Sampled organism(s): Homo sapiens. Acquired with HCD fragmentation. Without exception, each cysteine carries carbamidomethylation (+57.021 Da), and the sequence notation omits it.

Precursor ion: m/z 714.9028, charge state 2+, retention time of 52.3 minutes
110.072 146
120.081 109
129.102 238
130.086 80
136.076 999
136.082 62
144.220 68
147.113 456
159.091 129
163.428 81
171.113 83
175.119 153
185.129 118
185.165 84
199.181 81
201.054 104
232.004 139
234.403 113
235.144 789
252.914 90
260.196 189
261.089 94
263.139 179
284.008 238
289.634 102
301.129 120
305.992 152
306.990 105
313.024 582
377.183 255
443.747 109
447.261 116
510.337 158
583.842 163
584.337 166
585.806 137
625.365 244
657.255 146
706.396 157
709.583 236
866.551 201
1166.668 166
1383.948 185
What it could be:
1. YVNWIKDHLIK	99%
Mass error: -1.0 ppm
Share of listed intensity explained: 56%
Species: Homo sapiens
Interpreted peaks: 136.076 [imm(Y)], 235.144 [a2], 147.113 [y1], 377.183 [b3], 625.365 [y5], 129.102 [y1-H2O], 866.551 [y7], 260.196 [y2], 263.139 [b2], 1166.668 [y9], 583.842 [y9 2+], 510.337 [y4], 706.396 [precursor-NH3 2+], 110.072 [imm(H)], 159.091 [imm(W)], 301.129 [int(NW)], 130.086 [y1-NH3]